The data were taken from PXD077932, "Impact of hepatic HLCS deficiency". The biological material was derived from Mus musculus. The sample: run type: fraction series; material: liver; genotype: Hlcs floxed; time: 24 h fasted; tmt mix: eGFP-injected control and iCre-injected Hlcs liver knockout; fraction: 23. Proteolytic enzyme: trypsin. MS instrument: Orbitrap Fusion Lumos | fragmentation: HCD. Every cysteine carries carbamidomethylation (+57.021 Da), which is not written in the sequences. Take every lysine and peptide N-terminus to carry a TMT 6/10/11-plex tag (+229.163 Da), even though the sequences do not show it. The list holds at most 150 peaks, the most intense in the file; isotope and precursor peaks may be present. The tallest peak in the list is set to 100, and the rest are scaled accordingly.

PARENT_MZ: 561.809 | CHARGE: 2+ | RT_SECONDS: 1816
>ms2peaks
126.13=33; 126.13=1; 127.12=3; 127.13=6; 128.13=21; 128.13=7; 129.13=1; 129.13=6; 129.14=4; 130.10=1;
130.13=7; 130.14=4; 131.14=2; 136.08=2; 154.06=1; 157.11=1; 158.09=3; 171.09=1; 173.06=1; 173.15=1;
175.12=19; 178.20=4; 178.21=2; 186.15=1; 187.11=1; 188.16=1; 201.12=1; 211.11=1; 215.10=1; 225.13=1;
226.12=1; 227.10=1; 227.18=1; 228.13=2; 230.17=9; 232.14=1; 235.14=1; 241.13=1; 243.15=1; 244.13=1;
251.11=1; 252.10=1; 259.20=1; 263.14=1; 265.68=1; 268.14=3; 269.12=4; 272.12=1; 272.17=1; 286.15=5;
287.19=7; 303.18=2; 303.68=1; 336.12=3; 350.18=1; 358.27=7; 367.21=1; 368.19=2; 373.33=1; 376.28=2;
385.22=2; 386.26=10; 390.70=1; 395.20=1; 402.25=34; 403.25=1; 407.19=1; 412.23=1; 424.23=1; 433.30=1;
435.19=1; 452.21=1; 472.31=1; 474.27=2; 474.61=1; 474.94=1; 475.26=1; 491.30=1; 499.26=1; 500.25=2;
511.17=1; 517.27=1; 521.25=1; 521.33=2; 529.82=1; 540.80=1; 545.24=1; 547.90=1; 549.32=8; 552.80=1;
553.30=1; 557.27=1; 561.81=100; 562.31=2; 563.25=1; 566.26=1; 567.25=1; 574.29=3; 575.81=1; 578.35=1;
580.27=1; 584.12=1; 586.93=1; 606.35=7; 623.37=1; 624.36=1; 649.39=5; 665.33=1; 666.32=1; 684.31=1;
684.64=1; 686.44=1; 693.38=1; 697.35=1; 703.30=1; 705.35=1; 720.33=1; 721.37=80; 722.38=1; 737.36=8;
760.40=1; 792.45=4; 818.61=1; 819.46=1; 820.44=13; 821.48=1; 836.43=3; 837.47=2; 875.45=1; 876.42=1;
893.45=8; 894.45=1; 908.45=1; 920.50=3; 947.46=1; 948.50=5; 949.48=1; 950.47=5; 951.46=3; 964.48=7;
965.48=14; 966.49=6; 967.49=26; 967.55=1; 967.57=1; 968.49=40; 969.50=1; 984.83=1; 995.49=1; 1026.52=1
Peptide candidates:
1. GVYGDVQR (confidence 99%)
Mods: only the fixed ones
Explained intensity: 71%
Precursor neutral mass: 1121.603 Da
Termini: one end was not made by the enzyme
Residues the ladder does not order: none
Fragment assignments:
y1 175.12
y2 303.18
y3 402.25
y4 517.27
y5 574.29
y6 737.36
y7 836.43
b1 287.19
b2 386.26
b3 549.32
b4 606.35
b5 721.37
b6 820.44
b7 948.50
y1-H2O 157.11
y1-NH3 158.09
y2-NH3 286.15
y3-NH3 385.22
y4-H2O 499.26
y4-NH3 500.25
y5-NH3 557.27
y6-NH3 720.33
a1 259.20
a2 358.27
a3 521.33
a4 578.35
a5 693.38
a6 792.45
a7 920.50
prec-H2O^2 552.80
prec-NH3^2 553.30
prec^2 561.81
internal-GD 173.06
internal-DV-CO 187.11
internal-DV 215.10
internal-VQ 228.13
internal-VY-CO 235.14
internal-VY 263.14
internal-GDV 272.12
internal-YGD 336.12
internal-VYGD 435.19
imm Y 136.08
whole tag 230.17
reporter 126.13
reporter 126.13
reporter 127.12
reporter 127.13
reporter 128.13
reporter 128.13
reporter 129.13
reporter 129.13
reporter 129.14
reporter 130.13
reporter 130.14
reporter 131.14
y3 iso1 403.25
prec^2 iso1 562.31
b5 iso1 722.38